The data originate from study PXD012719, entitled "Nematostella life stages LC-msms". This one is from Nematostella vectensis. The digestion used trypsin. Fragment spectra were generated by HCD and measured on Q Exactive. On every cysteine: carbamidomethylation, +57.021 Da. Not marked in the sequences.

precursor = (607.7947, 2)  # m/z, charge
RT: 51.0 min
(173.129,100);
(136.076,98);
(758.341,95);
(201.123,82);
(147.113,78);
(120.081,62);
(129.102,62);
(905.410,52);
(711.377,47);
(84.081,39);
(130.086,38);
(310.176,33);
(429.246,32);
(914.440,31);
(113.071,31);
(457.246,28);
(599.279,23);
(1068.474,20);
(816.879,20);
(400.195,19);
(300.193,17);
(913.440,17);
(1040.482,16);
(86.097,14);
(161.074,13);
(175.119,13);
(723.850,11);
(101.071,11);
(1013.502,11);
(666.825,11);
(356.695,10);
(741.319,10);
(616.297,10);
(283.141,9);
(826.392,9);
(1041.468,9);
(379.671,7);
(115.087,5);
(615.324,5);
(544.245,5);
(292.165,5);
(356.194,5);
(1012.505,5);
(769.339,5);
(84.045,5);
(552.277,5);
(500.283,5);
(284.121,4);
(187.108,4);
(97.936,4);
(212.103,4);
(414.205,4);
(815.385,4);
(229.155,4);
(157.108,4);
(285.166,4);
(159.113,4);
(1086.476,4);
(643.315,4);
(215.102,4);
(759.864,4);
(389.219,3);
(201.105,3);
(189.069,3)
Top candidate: RQDGSVDFYK - 0.99
Mods: none
Formula: C53H79N15O18
Calculated monoisotopic mass: 1213.5728 Da
Error: +1.7 ppm
Explained intensity: 56%
Cleavages seen: 7 of 9
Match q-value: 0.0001
Source protein: Fibrinogen C-terminal domain-containing protein (NEMVEDRAFT_v1g123220, A7SLX6)
Location: 18-27
Stretches of unproven order: R1-Q2, G4-S5
Marked peaks: 84.045 imm(Q-NH3), 84.081 imm(K-NH3), 101.071 imm(Q), 120.081 imm(F), 129.102 y1-H2O, 130.086 y1-NH3, 136.076 imm(Y), 147.113 y1, 159.113 int SV-CO, 187.108 int SV, 215.102 int VD, 285.166 b2, 292.165 y2-H2O, 310.176 y2, 379.671 b7 2+, 400.195 b3, 457.246 y3, 544.245 b5, 599.279 parent-NH3 2+, 615.324 a6, 643.315 b6, 741.319 b7-NH3, 758.341 b7, 815.385 y7, 905.410 b8, 1040.482 a9, 1068.474 b9